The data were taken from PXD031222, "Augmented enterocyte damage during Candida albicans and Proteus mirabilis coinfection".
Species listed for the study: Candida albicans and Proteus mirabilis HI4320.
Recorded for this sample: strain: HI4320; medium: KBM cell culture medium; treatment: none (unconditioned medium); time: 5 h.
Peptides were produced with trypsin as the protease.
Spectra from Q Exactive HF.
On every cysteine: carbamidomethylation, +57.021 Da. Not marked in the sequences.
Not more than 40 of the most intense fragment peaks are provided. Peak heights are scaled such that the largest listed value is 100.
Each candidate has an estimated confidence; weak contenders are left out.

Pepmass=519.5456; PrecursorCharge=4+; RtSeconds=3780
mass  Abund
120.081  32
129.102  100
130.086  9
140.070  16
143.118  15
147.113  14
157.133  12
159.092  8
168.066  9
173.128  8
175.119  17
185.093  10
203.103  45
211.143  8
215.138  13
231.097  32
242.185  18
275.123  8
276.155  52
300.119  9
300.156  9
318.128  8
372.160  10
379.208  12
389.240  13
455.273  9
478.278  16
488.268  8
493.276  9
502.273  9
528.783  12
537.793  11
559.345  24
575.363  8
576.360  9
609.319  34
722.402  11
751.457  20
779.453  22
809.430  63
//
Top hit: IAQRPNVHSALVTEGLIKE
Reliability: probable, 90%
PTMs: none
Molecular formula: C91H155N27O28
Monoisotopic mass: 2074.1535 Da
Precursor error: -0.1 ppm
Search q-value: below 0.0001
Precursor neutral mass: 2074.153 Da
Residues whose order the peaks leave open: I1-V7, H8-S9, L11-E14, G15-L16, K18-E19
Fragment annotation: y2 (276.155), y5 (559.345), b7 (779.453), a7 (751.457), y3 (389.240), b10-H2O^2 (528.783), a2 (157.133), b10^2 (537.793), b9^2 (502.273), internal-EGL (300.156)
Further peaks fit a co-eluting peptide: TESIMVGFR (2+, m/z 520.27): y1 (175.119), b2 (231.097), b3 (318.128), y3 (379.208), y4 (478.278), y5 (609.319), y6 (722.402), y7 (809.430)